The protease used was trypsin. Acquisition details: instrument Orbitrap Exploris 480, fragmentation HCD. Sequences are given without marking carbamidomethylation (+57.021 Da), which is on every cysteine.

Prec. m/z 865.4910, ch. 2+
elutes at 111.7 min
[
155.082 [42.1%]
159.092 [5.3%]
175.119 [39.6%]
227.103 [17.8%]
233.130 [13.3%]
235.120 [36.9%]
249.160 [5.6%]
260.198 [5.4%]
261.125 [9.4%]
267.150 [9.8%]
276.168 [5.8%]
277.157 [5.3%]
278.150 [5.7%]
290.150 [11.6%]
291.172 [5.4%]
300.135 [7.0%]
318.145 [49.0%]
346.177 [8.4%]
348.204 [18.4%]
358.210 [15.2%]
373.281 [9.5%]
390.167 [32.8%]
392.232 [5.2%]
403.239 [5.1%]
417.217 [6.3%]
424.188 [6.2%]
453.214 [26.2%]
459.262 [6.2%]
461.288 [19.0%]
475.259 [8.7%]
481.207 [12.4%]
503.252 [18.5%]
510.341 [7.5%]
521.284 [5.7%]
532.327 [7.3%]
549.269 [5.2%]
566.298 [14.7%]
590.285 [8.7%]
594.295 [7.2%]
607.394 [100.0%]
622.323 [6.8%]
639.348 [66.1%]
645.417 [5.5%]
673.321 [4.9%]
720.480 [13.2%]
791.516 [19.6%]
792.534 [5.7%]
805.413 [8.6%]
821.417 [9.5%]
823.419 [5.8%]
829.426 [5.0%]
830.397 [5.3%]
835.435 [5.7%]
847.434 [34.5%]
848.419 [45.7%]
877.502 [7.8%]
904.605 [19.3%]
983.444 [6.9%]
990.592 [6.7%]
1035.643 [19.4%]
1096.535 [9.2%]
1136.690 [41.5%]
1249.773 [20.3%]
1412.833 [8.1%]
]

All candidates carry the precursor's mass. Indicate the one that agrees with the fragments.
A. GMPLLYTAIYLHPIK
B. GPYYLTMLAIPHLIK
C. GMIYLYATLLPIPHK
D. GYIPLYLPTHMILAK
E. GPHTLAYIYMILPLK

GPYYLTMLAIPHLIK, candidate B.

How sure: very strong
Assigned peaks: 155.082 [b2], 260.198 [y2], 290.150 [a3], 300.135 [b3-H2O], 318.145 [b3], 348.204 [int. IPH], 373.281 [y3], 417.217 [int. TMLA], 424.188 [int. PYY], 453.214 [a4], 459.262 [int. LTML], 461.288 [int. IPHL], 481.207 [b4], 510.341 [y4], 566.298 [a5], 594.295 [b5], 607.394 [y5], 720.480 [y6], 791.516 [y7], 904.605 [y8], 1035.643 [y9], 1136.690 [y10], 1249.773 [y11], 1412.833 [y12]